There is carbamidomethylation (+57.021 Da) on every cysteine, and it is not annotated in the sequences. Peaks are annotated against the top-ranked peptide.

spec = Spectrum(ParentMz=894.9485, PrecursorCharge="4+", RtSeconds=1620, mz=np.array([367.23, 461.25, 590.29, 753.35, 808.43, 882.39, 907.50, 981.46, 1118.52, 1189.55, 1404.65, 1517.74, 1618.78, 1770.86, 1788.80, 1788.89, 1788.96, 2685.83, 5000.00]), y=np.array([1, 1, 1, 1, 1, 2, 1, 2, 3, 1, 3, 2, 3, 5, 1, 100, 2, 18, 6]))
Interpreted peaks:
b17: 1788.89
b17-H2O: 1770.86
int. AVPV: 367.23
Sequence: LADLFLDTTPYGAHTTASDALWMAVPVLTWSGR [0.50]; or LDGLTLTAAGFTNLTRDHLDYHPDMEAYRAAK [0.10]
More than one sequence is compatible with the scan.
Measured neutral mass: 3575.765 Da

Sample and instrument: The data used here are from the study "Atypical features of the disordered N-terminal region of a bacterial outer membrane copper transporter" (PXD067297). The sample analysed here came from Caulobacter vibrioides NA1000. Experimental condition: strain: NA1000; medium: PYE. Digest: trypsin. The instrument in this experiment was timsTOF Pro.